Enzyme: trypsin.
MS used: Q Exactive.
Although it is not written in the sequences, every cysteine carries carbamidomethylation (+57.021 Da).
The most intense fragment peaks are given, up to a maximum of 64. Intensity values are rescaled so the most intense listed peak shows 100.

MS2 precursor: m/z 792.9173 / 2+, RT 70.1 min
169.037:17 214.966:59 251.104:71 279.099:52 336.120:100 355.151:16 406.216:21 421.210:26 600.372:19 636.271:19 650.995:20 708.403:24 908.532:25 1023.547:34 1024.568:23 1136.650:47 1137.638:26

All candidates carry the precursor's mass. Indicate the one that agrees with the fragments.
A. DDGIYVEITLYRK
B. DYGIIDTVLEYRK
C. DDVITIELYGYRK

DYGIIDTVLEYRK (B).

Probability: 99%
Ions assigned: {"708.403": "y5", "908.532": "y7", "1023.547": "y8", "1136.650": "y9", "279.099": "b2", "336.120": "b3", "251.104": "a2"}